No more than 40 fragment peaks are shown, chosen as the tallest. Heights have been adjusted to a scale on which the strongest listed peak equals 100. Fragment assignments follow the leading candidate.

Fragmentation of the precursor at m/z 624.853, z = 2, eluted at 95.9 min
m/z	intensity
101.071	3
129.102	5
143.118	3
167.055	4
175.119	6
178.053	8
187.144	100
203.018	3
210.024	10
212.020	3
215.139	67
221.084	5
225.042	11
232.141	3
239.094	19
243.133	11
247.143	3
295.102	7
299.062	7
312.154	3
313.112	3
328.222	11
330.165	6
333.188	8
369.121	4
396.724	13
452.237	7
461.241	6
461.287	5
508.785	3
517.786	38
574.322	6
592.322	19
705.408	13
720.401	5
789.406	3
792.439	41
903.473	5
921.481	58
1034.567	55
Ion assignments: 175.119: y1+, 187.144: a2+, 215.139: b2+, 232.141: y2+, 243.133: int(IE), 312.154: int(IES-H2O), 328.222: b3+, 330.165: int(IES), 333.188: y3+, 396.724: y7++, 452.237: y8-H2O++, 461.241: y8++, 461.287: y4+, 508.785: y9-H2O++, 517.786: y9++, 574.322: y10++, 592.322: y5+, 705.408: y6+, 792.439: y7+, 903.473: y8-H2O+, 921.481: y8+, 1034.567: y9+
Best match: TIIESIMKTGR
Chance of being right: 99%
Explained intensity: 82% | Measured neutral mass: 1247.691 Da | Order taken from the database: none

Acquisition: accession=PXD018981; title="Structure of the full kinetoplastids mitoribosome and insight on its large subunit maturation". The study covers Leishmania tarentolae and Trypanosoma cruzi cruzi. Enzyme used for proteolysis: trypsin. The measurements were made on Q Exactive.